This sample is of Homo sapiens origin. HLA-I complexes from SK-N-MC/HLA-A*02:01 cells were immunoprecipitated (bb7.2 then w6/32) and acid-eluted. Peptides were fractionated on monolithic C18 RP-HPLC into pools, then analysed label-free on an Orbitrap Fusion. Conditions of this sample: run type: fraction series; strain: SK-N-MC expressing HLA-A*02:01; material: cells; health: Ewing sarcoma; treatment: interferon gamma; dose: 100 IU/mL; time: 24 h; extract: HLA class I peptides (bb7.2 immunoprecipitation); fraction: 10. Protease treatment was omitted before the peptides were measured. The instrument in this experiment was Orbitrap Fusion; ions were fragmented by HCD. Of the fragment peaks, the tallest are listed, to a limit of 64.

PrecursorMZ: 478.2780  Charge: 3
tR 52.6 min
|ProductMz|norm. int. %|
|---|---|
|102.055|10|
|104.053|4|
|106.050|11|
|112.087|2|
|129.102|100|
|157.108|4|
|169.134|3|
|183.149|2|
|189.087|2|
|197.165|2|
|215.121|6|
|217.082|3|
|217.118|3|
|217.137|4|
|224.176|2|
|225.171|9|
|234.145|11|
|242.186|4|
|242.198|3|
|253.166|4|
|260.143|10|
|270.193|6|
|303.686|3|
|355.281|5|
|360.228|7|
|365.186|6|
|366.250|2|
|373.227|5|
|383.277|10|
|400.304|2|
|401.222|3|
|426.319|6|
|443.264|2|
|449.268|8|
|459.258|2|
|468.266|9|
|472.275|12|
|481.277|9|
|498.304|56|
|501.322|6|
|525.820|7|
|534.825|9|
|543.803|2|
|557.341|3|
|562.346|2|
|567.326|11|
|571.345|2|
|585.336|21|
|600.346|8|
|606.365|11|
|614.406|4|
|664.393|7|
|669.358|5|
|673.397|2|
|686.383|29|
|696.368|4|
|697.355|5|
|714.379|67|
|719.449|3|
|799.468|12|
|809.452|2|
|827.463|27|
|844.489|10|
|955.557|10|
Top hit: RLLDSEIKIMKS [99%]
Modified residues: none; Intensity explained: 71%; Backbone bonds with an ion: 10 of 11; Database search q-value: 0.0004; Source protein: 26S proteasome regulatory subunit 6A (PSMC3, P17980); Organism: Homo sapiens
Fragment matches: 714.38 b6, 498.30 b4, 686.38 a6, 827.46 b7, 585.34 b5, 799.47 a7, 472.28 precursor-H2O 3+, 234.15 y2, 106.05 y1, 567.33 b5-H2O, 606.37 y5, 260.14 internal-MK, 955.56 b8, 102.06 immonium E, 383.28 b3, 481.28 b4-NH3, 534.83 b9 2+, 468.27 y8 2+, 600.35 b10 2+, 360.23 y6 2+, 664.39 b11 2+, 525.82 b9-H2O 2+, 501.32 internal-KIMK, 270.19 b2, 365.19 y3, 373.23 internal-KIM, 355.28 a3, 697.36 b6-NH3, 253.17 b2-NH3, 242.19 internal-IK, 696.37 b6-H2O, 104.05 immonium M, 719.45 y6, 217.12 y2-NH3, 557.34 a5, 242.20 a2, 217.08 internal-SE, 303.69 y5 2+, 459.26 y8-H2O 2+, 809.45 b7-H2O, 189.09 internal-SE-CO, 112.09 immonium R-NH3, 366.25 b3-NH3